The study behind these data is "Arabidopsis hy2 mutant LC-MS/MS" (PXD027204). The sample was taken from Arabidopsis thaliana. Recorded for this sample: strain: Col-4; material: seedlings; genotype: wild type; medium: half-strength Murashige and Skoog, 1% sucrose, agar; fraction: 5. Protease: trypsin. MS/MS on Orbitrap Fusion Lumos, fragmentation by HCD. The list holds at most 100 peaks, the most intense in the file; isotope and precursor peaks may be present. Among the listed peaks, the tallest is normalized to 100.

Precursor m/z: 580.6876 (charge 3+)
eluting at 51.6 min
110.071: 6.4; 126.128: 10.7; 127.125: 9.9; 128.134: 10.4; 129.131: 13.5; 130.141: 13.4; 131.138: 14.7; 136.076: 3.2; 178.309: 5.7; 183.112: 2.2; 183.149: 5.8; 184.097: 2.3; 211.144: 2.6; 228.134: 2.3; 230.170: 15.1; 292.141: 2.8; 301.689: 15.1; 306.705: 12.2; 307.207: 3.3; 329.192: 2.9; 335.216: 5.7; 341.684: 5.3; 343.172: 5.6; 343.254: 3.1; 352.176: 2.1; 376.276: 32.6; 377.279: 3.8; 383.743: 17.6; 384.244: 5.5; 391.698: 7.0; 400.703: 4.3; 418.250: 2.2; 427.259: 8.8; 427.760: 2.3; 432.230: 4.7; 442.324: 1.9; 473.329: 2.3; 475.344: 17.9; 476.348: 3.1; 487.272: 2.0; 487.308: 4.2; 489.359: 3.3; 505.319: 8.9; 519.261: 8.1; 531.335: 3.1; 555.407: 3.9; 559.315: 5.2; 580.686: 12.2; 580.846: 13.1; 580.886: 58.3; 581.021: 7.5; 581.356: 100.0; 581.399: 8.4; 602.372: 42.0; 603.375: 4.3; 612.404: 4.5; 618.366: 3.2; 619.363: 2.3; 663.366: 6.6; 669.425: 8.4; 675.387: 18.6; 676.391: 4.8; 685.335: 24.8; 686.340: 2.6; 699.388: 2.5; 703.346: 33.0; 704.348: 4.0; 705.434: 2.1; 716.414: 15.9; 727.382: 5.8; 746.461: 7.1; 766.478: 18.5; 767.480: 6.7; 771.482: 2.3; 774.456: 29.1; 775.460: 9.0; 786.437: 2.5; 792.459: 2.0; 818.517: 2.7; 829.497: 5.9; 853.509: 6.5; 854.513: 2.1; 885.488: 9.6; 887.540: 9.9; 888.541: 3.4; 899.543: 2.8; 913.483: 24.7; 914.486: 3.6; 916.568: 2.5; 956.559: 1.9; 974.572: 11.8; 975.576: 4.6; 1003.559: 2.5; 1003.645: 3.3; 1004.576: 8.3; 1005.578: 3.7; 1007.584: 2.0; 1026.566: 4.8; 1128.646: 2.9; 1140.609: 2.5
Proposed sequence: [+229.1629]-STISGVISPGHVK[+229.1629]
Probability: 0.99
Molecular formula: C72[13C]8H136N18[15N]2O22 | Calculated monoisotopic mass: 1739.0347 Da | Explained intensity: 42% | Observed mass: 1739.041 Da | Order not shown by the fragments: S1-T2
Peak labels:
  376.276 y1+
  774.456 b6+
  675.387 b5+
  766.478 y5+
  475.344 y2+
  383.743 y5++
  230.170 tag ion
  131.138 reporter
  129.131 reporter
  130.141 reporter
  306.705 y3++
  580.686 parent+++
  974.572 b8+
  126.128 reporter
  128.134 reporter
  127.125 reporter
  887.540 b7+
  775.460 b6+ 13C
  427.259 y6++
  669.425 y4+
  581.021 parent+++ 13C
  746.461 a6+
  767.480 y5+ 13C
  853.509 y6+
  110.071 imm H
  335.216 y4++
  384.244 y5++ 13C
  676.391 b5+ 13C
  975.576 b8+ 13C
  612.404 y3+
  377.279 y1+ 13C
  888.541 b7+ 13C
  307.207 y3++ 13C
  618.366 b4+
  531.335 b3+
  476.348 y2+ 13C
  1128.646 b10+
  292.141 PGH internal
  427.760 y6++ 13C
  418.250 b2+
  854.513 y6+ 13C
  956.559 b8-H2O+
Probable co-eluting peptide: [+229.1629]-SDSPSPILNPEK[+229.1629], charge 3, m/z 581.33; its peaks: b2+ 432.230, y2+ 505.319, b3+ 519.261, y3+ 602.372, b5+ 703.346, y4+ 716.414, y5+ 829.497, b7+ 913.483, b8+ 1026.566, b9+ 1140.609